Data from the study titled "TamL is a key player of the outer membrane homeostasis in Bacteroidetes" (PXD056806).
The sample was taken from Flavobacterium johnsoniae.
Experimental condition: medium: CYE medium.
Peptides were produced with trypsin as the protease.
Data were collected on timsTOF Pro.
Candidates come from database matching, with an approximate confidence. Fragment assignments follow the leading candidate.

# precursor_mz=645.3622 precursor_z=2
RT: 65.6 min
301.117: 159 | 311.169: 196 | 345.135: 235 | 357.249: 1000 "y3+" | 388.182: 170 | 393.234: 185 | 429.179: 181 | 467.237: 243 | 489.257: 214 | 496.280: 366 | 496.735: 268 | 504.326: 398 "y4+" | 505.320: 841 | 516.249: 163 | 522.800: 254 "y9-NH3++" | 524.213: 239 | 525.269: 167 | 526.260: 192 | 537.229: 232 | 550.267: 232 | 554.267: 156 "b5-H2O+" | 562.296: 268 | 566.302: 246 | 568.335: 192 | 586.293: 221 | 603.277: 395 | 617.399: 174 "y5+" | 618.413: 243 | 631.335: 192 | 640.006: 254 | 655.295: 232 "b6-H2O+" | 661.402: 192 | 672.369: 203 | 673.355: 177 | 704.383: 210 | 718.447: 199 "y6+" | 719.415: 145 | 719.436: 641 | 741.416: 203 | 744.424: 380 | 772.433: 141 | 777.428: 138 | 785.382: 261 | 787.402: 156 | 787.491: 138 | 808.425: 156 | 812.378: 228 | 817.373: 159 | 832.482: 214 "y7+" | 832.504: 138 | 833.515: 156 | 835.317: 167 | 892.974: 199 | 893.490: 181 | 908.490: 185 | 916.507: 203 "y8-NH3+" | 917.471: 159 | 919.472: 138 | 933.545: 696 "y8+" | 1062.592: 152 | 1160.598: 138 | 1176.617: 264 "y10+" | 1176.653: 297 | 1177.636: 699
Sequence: IDQTNTLFPLK (near certain, 99%)
Intensity explained: 23%
Backbone bonds with an ion: 7 of 10
Organism: Flavobacterium johnsoniae
Precursor neutral mass: 1288.710 Da